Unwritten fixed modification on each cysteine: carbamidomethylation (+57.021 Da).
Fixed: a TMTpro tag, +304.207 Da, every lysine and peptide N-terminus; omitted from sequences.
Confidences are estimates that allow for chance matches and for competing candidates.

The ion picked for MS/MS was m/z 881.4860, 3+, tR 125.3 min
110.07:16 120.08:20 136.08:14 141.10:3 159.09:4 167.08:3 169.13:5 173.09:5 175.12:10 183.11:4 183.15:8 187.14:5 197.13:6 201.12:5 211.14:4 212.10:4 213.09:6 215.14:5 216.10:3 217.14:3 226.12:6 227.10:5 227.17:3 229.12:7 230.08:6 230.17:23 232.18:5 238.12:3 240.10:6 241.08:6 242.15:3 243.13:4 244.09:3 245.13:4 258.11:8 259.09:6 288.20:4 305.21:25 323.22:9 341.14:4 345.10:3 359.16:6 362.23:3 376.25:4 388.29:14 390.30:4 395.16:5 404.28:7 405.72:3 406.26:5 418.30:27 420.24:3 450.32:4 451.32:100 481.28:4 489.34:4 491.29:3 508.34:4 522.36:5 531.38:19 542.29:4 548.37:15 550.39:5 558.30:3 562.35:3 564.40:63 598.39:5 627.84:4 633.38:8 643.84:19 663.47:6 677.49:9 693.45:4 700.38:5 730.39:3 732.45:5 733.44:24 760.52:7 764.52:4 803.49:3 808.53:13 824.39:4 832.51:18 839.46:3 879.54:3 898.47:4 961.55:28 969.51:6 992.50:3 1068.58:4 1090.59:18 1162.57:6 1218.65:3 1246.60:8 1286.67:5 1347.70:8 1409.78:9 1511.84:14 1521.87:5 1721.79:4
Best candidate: IISDVEEQEATMLDTVIK - very high, 99%
Modifications: only the fixed ones
Elemental formula: C103[13C]14H198N22[15N]4O39S
Calculated mass: 2641.4381 Da
Precursor mass error: -0.7 ppm
Share of listed intensity explained: 40%
Order not shown by the fragments: S3-D4, A10-D14
Marked peaks:
451.32: y1
564.40: y2
663.47: y3
764.52: y4
418.30: b1
531.38: b2
733.44: b4
832.51: b5
961.55: b6
1090.59: b7
1218.65: b8
1347.70: b9
390.30: a1
305.21: tag ion

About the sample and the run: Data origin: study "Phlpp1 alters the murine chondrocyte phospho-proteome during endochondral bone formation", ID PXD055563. Material from Mus musculus was analysed. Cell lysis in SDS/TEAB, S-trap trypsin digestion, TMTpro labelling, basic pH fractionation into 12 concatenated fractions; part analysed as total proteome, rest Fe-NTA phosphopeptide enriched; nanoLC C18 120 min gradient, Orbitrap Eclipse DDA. Recorded for this sample: material: chondrocytes; extract: total protein (unenriched); fraction: 10. The enzyme used for digestion was trypsin.